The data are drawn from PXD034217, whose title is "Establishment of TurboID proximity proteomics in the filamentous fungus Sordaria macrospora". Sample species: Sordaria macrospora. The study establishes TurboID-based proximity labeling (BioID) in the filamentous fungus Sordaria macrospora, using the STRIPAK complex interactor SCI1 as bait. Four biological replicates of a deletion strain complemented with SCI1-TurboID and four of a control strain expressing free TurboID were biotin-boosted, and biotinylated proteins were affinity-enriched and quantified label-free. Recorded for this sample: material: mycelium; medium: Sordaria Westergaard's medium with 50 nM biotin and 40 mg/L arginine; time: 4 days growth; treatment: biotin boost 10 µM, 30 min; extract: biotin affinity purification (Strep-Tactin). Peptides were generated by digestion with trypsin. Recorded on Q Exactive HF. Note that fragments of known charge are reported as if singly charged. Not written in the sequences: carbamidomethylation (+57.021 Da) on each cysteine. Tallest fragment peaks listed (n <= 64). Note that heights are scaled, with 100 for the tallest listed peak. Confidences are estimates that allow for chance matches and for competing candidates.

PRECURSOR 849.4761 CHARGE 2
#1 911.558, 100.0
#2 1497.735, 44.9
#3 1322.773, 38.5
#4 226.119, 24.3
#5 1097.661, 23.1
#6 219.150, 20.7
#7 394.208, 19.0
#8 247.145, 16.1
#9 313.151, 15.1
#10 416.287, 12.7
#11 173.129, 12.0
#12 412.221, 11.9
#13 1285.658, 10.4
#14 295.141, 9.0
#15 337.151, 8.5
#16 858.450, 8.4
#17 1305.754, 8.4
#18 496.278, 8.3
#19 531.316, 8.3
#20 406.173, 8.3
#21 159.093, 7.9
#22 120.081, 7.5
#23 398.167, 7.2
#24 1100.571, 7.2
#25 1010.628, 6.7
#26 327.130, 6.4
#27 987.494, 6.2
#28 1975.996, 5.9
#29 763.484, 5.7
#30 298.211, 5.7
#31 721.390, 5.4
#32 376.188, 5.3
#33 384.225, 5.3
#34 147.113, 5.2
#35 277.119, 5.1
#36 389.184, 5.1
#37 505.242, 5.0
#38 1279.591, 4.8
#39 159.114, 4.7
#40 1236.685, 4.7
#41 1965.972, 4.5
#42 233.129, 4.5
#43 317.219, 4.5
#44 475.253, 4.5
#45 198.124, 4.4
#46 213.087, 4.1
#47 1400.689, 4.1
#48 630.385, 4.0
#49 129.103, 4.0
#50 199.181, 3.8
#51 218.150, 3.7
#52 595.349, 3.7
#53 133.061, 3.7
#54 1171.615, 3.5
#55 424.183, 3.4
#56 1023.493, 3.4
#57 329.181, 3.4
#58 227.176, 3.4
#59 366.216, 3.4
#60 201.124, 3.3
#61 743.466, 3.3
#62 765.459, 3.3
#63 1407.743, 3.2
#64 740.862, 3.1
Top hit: VFEPQSVPALVDVGLK (confident, 99%)
Modifications: none | Elemental formula: C79H128N18O23 | Calculated mass: 1696.9400 Da | Error: -1.4 ppm | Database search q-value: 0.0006 | Protein match: Thiazole biosynthetic enzyme (SMACR_06409, A0A8S8ZIK3) | Location: 5-20 | Specificity: one end was not made by the enzyme
Annotated peaks:
#1 911.558, 100.0 (y9)
#2 1497.735, 44.9 (unknown)
#3 1322.773, 38.5 (y13)
#4 226.119, 24.3 (int PQ)
#5 1097.661, 23.1 (y11)
#6 219.150, 20.7 (a2)
#7 394.208, 19.0 (unknown)
#8 247.145, 16.1 (b2)
#9 313.151, 15.1 (int PQS)
#10 416.287, 12.7 (y4)
#11 173.129, 12.0 (unknown)
#12 412.221, 11.9 (int PQSV)
#13 1285.658, 10.4 (unknown)
#14 295.141, 9.0 (int PQS-H2O)
#15 337.151, 8.5 (unknown)
#16 858.450, 8.4 (unknown)
#17 1305.754, 8.4 (y13-NH3)
#18 496.278, 8.3 (int PALVD)
#19 531.316, 8.3 (y5)
#20 406.173, 8.3 (unknown)
#21 159.093, 7.9 (unknown)
#22 120.081, 7.5 (immonium F)
#23 398.167, 7.2 (unknown)
#24 1100.571, 7.2 (unknown)
#25 1010.628, 6.7 (y10)
#26 327.130, 6.4 (unknown)
#27 987.494, 6.2 (unknown)
#28 1975.996, 5.9 (unknown)
#29 763.484, 5.7 (unknown)
#30 298.211, 5.7 (unknown)
#31 721.390, 5.4 (unknown)
#32 376.188, 5.3 (b3)
#33 384.225, 5.3 (unknown)
#34 147.113, 5.2 (y1)
#35 277.119, 5.1 (int FE)
#36 389.184, 5.1 (unknown)
#37 505.242, 5.0 (unknown)
#38 1279.591, 4.8 (unknown)
#39 159.114, 4.7 (unknown)
#40 1236.685, 4.7 (unknown)
#41 1965.972, 4.5 (unknown)
#42 233.129, 4.5 (unknown)
#43 317.219, 4.5 (y3)
#44 475.253, 4.5 (unknown)
#45 198.124, 4.4 (int PQ-CO)
#46 213.087, 4.1 (unknown)
#47 1400.689, 4.1 (unknown)
#48 630.385, 4.0 (y6)
#49 129.103, 4.0 (y1-H2O)
#50 199.181, 3.8 (unknown)
#51 218.150, 3.7 (unknown)
#52 595.349, 3.7 (int PALVDV)
#53 133.061, 3.7 (unknown)
#54 1171.615, 3.5 (unknown)
#55 424.183, 3.4 (unknown)
#56 1023.493, 3.4 (unknown)
#57 329.181, 3.4 (unknown)
#58 227.176, 3.4 (unknown)
#59 366.216, 3.4 (unknown)
#60 201.124, 3.3 (unknown)
#61 743.466, 3.3 (y7)
#62 765.459, 3.3 (unknown)
#63 1407.743, 3.2 (unknown)
#64 740.862, 3.1 (unknown)